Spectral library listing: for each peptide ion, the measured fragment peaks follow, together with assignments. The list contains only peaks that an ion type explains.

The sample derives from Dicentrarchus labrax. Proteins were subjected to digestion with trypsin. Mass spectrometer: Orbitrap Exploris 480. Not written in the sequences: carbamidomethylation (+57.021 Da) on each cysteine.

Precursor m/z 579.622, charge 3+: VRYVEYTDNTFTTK
120.081	174	b2-NH3^2
129.102	312	y1-H2O
130.086	132	y1-NH3
136.076	999	imm Y
147.113	241	y1
217.082	54	internal-TD
239.150	54	b2-NH3
248.161	122	y2
256.177	58	b2
349.208	159	y3
419.241	69	b3
490.317	71	a4
496.278	128	y4
518.310	202	b4
597.326	113	y5
619.359	106	a5
647.352	791	b5
694.346	76	y6-NH3
711.367	195	y6
782.422	113	a6
808.386	54	y7-H2O
809.371	104	y7-NH3
810.413	335	b6
826.394	291	y7
910.420	59	y8-NH3
927.442	157	y8
1026.494	73	b8
ID confidence: almost certain, 99%

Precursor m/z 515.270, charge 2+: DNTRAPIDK
129.102	673	y1-H2O
130.086	604	y1-NH3
147.113	964	y1
230.077	118	b2
244.130	164	y2-H2O
245.113	126	y2-NH3
262.140	904	y2
279.635	114	b5^2
319.649	125	b6-NH3^2
326.172	73	internal-PID
328.161	90	b6^2
400.733	57	y7^2
457.756	327	y8^2
472.277	106	y4
487.226	189	b4
506.265	108	parent-H2O^2
506.759	191	parent-NH3^2
530.267	97	a5
541.236	78	b5-NH3
543.315	84	y5
558.263	453	b5
740.405	651	a7
751.378	54	b7-NH3
768.400	871	b7
800.464	100	y7
883.426	999	b8
ID confidence: almost certain, 99%